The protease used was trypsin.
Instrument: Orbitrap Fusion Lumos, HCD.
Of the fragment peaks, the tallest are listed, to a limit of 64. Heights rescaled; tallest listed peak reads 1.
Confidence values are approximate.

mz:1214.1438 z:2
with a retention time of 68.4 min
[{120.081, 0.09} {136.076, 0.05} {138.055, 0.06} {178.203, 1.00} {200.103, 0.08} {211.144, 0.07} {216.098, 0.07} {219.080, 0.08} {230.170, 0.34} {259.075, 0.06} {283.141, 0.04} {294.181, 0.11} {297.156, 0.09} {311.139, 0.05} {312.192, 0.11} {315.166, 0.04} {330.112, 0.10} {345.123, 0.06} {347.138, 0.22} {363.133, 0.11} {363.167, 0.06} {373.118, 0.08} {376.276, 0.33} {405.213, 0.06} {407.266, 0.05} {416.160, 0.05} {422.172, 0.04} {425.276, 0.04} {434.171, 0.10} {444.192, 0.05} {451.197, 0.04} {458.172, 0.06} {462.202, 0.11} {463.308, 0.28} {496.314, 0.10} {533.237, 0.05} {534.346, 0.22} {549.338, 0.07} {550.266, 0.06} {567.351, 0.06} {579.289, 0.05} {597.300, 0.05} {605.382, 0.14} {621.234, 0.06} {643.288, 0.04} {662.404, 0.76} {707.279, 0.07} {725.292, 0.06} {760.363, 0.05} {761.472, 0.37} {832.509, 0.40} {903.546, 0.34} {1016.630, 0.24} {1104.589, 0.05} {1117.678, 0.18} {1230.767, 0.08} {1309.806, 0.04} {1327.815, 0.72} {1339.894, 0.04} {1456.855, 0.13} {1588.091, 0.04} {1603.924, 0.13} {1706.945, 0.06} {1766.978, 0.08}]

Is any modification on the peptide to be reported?
The answer is yes: oxidation on M4 and a TMT 6/10/11-plex tag on K21.

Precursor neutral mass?
Multiplying (m/z − 1.00728) by 2 gives a neutral mass of 2426.273 Da.

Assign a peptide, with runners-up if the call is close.
#1 VSQM[Oxidation]AQYFEPLTLAAVGAASK[TMT6plex] - high

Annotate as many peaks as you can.
y5	662.404
y12	1327.815
y7	832.509
y6	761.472
y8	903.546
cleaved tag	230.170
y1	376.276
y2	463.308
y9	1016.630
internal QM[Oxidation]A	347.138
y3	534.346
y10	1117.678
y4	605.382
y13	1456.855
y14	1603.924
internal PLT	312.192
internal PLT-H2O	294.181
b4	462.202
internal SQM[Oxidation]	363.133
internal PLTLA	496.314
internal SQM[Oxidation]A	434.171
imm. F	120.081
b3-H2O	297.156
y11	1230.767
y15	1766.978
internal M[Oxidation]A	219.080
internal AQ	200.103
internal SQ	216.098
internal PL	211.144
internal PLTLAA	567.351
internal SQM[Oxidation]-H2O	345.123
internal AQY	363.167
imm. Y	136.076
internal YF	311.139
b4-H2O	444.192
b6-CH4SO	597.300
b7-CH4SO	760.363
b5	533.237
y12-H2O	1309.806
b3	315.166
b6-H2O	643.288
internal PLTL	425.276

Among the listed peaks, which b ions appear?
b3, b4 and b5.